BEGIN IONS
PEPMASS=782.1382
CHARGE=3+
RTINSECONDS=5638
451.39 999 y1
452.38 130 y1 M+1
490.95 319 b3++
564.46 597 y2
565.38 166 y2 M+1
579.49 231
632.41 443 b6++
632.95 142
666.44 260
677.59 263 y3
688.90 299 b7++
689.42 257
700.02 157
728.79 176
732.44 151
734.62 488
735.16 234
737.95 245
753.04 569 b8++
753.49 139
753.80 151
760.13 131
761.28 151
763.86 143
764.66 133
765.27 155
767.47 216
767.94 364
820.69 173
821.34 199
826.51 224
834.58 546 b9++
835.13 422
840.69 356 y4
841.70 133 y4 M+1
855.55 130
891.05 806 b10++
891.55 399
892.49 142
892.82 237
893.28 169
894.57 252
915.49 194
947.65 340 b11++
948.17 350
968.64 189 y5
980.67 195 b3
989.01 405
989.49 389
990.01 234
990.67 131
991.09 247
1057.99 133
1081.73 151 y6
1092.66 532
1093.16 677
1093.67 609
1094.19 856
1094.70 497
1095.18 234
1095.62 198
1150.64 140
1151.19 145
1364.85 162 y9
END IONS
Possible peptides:
- [TMTpro]-NK[TMTpro]EPGEIQYLIK[TMTpro] | very high
PTMs: a TMTpro tag on the N-terminus, a TMTpro tag on K2 and a TMTpro tag on K12
Molecular formula: C89[13C]21H181N19[15N]6O29
Calculated monoisotopic mass: 2343.3984 Da
Intensity explained: 35%
Bonds covered: 7 of 11
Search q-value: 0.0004
Species: Homo sapiens
Measured neutral mass: 2343.393 Da

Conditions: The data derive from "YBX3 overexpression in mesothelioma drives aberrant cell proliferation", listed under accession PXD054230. Sample organism: Homo sapiens. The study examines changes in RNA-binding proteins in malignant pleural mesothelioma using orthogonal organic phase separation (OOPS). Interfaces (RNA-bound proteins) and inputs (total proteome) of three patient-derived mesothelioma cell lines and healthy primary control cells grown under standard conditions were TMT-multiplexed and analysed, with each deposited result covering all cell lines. Conditions of this sample: material: cultured cells; extract: OOPS interface (RNA-bound proteins); mixed conditions: mesothelioma patient-derived cell lines 7T, 8T, 13T and healthy primary control cells. Peptides were generated by digestion with trypsin. Note that the data were acquired on Orbitrap Fusion Lumos with CID fragmentation. The fragment scans are low resolution (about ±0.5 m/z).